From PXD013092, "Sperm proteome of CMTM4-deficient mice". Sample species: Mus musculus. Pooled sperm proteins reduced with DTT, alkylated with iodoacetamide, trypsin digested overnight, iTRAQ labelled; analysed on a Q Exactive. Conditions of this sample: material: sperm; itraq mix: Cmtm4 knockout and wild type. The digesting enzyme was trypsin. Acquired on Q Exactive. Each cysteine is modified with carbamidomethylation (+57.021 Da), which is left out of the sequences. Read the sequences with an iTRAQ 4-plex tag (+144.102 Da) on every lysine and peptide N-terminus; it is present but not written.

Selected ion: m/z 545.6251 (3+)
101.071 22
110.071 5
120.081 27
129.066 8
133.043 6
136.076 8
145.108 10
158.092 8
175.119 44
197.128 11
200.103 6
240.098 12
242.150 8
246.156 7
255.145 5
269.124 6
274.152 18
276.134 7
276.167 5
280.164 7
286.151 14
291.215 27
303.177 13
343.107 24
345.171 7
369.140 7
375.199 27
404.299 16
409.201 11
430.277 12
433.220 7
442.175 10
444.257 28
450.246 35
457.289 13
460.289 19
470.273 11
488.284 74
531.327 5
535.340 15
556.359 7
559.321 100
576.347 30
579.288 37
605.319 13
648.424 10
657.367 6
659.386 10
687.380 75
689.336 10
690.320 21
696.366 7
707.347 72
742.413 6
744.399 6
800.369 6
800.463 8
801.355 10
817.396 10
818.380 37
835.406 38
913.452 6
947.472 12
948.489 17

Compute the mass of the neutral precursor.
The calculation (m/z − 1.00728) × 3 returns 1633.853 Da.

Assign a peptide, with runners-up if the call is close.
ETLAQLQQEFQR, near certain, 99%

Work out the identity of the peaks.
- y1, 175.119
- y2, 303.177
- y3, 450.246
- y4, 579.288
- y5, 707.347
- y6, 835.406
- y7, 948.489
- b1, 274.152
- b2, 375.199
- b3, 488.284
- b4, 559.321
- b5, 687.380
- b6, 800.463
- y1-NH3, 158.092
- y2-NH3, 286.151
- y3-NH3, 433.220
- y5-H2O, 689.336
- y5-NH3, 690.320
- y5-H2O 2+, 345.171
- y6-H2O, 817.396
- y6-NH3, 818.380
- y6-H2O 2+, 409.201
- b3-H2O, 470.273
- a1, 246.156
- a3, 460.289
- a4, 531.327
- a5, 659.386
- AQ internal, 200.103
- QL internal, 242.150
- FQ internal, 276.134
- imm. Q, 101.071
- imm. F, 120.081
- cleaved tag, 145.108

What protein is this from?
Prefoldin subunit 6 (Pfdn6, Q03958), residues 106 to 117.